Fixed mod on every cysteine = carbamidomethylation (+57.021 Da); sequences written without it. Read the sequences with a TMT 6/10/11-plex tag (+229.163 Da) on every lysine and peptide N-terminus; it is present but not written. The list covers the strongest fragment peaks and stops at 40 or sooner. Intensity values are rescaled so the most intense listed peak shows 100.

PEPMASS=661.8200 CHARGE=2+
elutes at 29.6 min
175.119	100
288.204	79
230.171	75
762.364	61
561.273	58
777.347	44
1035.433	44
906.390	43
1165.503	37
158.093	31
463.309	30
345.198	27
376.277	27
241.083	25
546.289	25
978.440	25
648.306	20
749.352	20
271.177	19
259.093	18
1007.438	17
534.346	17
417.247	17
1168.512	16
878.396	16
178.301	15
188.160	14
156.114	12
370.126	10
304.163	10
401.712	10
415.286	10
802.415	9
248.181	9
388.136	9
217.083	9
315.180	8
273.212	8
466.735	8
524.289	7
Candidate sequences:
- DTDSEEEIR, confident
Elemental formula: C50[13C]4H88N13[15N]O24; Calculated mass: 1321.6200 Da; Mass error: +4.1 ppm; Matched intensity: 76%; Bonds covered: 7 of 8; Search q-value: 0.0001; Order not shown by the fragments: T2-D3
Peak labels: y1 175.119 | y2 288.204 | y3 417.247 | y4 546.289 | y6 762.364 | y8 978.440 | b1 345.198 | b3 561.273 | b4 648.306 | b5 777.347 | b6 906.390 | b7 1035.433 | y1-NH3 158.093 | y2-NH3 271.177 | a5 749.352 | a6 878.396 | a7 1007.438 | int. TD 217.083 | int. EE-H2O 241.083 | int. EE 259.093 | int. EEE-H2O 370.126 | int. EEE 388.136 | tag ion 230.171

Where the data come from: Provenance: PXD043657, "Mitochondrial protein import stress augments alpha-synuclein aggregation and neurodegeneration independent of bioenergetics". The sample comes from Mus musculus. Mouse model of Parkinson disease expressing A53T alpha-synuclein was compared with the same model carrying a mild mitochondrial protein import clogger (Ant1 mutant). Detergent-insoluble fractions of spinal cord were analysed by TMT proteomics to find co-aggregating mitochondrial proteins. Sample conditions: material: spinal cord, Triton X-100 insoluble fraction; extract: 0.5% Triton X-100 insoluble fraction. The protease used was trypsin. Acquired on Orbitrap Fusion Lumos.